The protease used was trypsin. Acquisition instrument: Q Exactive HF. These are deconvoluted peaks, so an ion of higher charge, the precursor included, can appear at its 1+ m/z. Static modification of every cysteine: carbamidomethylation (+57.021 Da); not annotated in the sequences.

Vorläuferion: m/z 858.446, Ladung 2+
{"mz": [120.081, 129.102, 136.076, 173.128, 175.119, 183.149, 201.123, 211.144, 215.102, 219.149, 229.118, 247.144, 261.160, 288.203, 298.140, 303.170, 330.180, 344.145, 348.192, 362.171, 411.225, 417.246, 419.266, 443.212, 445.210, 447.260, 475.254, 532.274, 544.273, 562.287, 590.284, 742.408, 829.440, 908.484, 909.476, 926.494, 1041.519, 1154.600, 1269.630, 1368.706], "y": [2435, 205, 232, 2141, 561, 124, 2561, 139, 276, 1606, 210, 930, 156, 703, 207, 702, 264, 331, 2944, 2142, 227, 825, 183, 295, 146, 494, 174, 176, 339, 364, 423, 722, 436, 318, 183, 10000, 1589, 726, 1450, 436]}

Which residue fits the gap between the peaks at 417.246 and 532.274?
That is a gap of 115.028, so it matches aspartate (D) (residue mass 115.027).

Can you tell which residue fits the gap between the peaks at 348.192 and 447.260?
With a residue mass of 99.068, valine (V) matches the gap of 99.068.

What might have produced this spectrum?
#1 SIFVDLDPSPIDEIR (confidence 99%)

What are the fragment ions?
- 175.119: y1
- 288.203: y2
- 417.246: y3
- 532.274: y4
- 742.408: y6
- 829.440: y7
- 926.494: y8
- 1041.519: y9
- 1154.600: y10
- 1269.630: y11
- 1368.706: y12
- 201.123: b2
- 348.192: b3
- 447.260: b4
- 562.287: b5
- 908.484: y8-H2O
- 909.476: y8-NH3
- 330.180: b3-H2O
- 544.273: b5-H2O
- 173.128: a2
- 419.266: a4
- 183.149: internal PI-CO
- 211.144: internal PI
- 215.102: internal VD
- 219.149: internal FV-CO
- 229.118: internal DL
- 247.144: internal FV
- 261.160: internal IF
- 344.145: internal DLD
- 362.171: internal FVD
- 443.212: internal VDLD
- 475.254: internal IFVD
- 120.081: F immonium

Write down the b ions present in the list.
b2, b3, b4 and b5.

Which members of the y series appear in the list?
y1, y2, y3, y4, y6, y7, y8, y9, y10, y11 and y12.

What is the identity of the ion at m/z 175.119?
Ion: y1. m/z: 175.119. Corresponds to the last residue (R), charge 1+.